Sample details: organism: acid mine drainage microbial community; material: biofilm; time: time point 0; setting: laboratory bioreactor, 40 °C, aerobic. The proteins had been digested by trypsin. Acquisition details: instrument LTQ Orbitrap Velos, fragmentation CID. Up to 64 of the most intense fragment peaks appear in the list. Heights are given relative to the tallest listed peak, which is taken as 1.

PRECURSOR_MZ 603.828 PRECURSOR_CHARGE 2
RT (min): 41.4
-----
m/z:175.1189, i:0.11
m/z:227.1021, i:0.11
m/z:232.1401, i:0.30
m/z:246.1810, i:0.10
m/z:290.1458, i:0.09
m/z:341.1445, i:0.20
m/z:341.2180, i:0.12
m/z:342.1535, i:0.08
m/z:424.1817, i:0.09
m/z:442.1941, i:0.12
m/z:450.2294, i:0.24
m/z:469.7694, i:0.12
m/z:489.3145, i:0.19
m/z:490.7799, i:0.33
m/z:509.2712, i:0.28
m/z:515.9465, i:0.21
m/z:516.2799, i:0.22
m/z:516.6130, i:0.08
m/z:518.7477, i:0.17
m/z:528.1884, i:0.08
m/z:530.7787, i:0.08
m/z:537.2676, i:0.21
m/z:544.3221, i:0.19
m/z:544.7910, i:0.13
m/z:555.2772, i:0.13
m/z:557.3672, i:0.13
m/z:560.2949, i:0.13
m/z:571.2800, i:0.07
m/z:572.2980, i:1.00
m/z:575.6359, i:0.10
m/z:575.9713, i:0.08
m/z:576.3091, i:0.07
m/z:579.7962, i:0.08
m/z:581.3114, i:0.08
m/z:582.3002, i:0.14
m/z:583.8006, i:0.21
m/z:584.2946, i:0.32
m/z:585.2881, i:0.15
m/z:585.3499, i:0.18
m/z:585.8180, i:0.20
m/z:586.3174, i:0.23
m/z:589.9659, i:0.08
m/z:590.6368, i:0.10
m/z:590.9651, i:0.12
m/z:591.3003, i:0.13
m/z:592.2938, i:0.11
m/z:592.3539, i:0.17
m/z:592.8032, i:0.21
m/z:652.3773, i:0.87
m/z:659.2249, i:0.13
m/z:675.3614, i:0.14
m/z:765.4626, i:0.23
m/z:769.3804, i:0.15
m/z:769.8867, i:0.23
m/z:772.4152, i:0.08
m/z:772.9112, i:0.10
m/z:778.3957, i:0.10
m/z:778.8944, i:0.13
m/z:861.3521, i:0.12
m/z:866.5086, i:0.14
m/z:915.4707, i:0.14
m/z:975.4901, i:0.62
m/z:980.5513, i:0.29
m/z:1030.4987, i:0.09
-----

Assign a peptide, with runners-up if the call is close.
PENTIYSVKR
Confidence: 99%

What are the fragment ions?
y1: 175.1189
b2: 227.1021
b3: 341.1445
b4-18: 424.1817
b4: 442.1941
y4: 489.3145
y8^2+: 490.7799
b5-18: 537.2676
b5: 555.2772
y5: 652.3773
y6: 765.4626
y7: 866.5086
y8: 980.5513